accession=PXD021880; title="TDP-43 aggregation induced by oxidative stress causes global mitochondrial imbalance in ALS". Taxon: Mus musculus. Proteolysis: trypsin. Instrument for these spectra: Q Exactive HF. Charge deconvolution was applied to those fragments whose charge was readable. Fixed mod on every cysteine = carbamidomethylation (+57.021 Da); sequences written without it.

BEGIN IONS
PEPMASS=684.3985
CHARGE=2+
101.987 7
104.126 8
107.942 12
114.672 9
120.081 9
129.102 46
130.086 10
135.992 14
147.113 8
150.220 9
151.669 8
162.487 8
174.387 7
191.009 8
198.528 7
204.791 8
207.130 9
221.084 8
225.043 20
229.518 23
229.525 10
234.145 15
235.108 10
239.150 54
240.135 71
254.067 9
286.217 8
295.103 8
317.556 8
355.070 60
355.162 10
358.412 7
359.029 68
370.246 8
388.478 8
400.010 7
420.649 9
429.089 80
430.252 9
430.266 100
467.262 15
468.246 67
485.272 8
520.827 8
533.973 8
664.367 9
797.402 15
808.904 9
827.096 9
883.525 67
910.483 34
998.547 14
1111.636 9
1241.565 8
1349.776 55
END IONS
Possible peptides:
#1 QKIDPVASVPVSK | 99%
PTMs: none; Backbone bonds with an ion: 6 of 12; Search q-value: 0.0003; Measured neutral mass: 1366.782 Da; Residues the ladder does not order: Q1-K2, P5-V9, P10-V11
Labelled peaks: 129.102 is y_1-H2O, 130.086 is y_1-NH3, 147.113 is y_1, 234.145 is y_2, 239.150 is b_2-H2O, 240.135 is b_2-NH3, 370.246 is b_3, 430.266 is y_4, 467.262 is b_4-H2O, 468.246 is b_4-NH3, 485.272 is b_4, 664.367 is b_6-NH3, 883.525 is y_9, 998.547 is y_10, 1111.636 is y_11